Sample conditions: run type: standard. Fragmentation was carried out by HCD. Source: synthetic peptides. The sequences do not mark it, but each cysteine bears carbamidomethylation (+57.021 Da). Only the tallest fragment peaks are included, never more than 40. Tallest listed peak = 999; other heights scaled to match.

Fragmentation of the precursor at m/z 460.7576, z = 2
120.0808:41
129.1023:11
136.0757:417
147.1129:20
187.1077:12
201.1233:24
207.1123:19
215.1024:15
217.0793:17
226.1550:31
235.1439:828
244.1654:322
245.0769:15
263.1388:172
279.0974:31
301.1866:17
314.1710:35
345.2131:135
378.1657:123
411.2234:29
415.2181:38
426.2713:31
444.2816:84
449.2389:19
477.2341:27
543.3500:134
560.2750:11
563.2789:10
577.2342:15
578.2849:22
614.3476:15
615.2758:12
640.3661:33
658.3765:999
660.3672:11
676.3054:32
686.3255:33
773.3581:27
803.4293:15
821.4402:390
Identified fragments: 129.1023 -> y1-18, 136.0757 -> Y immonium, 147.1129 -> y1, 187.1077 -> DV-28 internal, 201.1233 -> VT internal, 215.1024 -> DV internal, 226.1550 -> y2-18, 235.1439 -> a2, 244.1654 -> y2, 263.1388 -> b2, 279.0974 -> YD internal, 314.1710 -> DVV internal, 345.2131 -> y3, 378.1657 -> b3, 411.2234 -> y7^2+, 415.2181 -> DVVT internal, 426.2713 -> y4-18, 444.2816 -> y4, 449.2389 -> a4, 477.2341 -> b4, 543.3500 -> y5, 640.3661 -> y6-18, 658.3765 -> y6, 803.4293 -> y7-18, 821.4402 -> y7
Top candidate: VYDVVTPK (secure, 99%)
Modified residues: none | Calculated mass: 919.5015 Da | Precursor mass error: -0.9 ppm | Neutral mass: 919.501 Da